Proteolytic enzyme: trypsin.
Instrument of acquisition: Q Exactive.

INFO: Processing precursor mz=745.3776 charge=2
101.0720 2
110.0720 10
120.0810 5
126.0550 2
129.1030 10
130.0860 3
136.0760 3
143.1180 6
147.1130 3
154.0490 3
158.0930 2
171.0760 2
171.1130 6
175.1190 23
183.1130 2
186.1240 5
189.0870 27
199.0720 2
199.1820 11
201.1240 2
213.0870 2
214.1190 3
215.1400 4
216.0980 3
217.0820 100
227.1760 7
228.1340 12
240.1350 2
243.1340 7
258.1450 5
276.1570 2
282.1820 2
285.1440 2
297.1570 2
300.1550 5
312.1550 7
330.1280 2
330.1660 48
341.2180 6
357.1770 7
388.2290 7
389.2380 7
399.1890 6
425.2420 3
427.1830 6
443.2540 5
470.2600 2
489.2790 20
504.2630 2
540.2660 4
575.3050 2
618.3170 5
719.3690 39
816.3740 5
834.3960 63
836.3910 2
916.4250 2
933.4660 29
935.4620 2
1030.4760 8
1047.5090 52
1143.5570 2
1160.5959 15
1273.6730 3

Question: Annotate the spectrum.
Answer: 175.1190 -> y1 +R, 388.2290 -> y4 +GGV, 489.2790 -> y5 +T, 618.3170 -> y6 +E, 719.3690 -> y7 +T, 834.3960 -> y8 +D, 933.4660 -> y9 +V, 1047.5090 -> y10 +N, 1160.5959 -> y11 +L, 1273.6730 -> y12 +L, 217.0820 -> b2 +SE, 330.1660 -> b3 +L, 443.2540 -> b4 +L, 158.0930 -> y1-NH3, 1030.4760 -> y10-NH3, 1143.5570 -> y11-NH3, 199.0720 -> b2-H2O, 312.1550 -> b3-H2O, 425.2420 -> b4-H2O, 540.2660 -> b5-NH3, 189.0870 -> a2, 186.1240 -> internal NV-CO, 199.1820 -> internal LL-CO, 214.1190 -> internal NV, 215.1400 -> internal EL-CO, 216.0980 -> internal TGG, 227.1760 -> internal LL, 228.1340 -> internal LN, 243.1340 -> internal EL, 341.2180 -> internal LLN, 470.2600 -> internal ELLN

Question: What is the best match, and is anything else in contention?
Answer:
  SELLNVDTETGGVR - 0.99

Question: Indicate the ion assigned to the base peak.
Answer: Peak m/z 217.0820 -> b2: the first 2 residues (SE), charge 1+.

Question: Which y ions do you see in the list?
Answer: y1, y4, y5, y6, y7, y8, y9, y10, y11 and y12.

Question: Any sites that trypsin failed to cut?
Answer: The peptide contains none.

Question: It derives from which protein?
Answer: Thioredoxin (NCU02520, Q7SHU3), residues 149 to 162.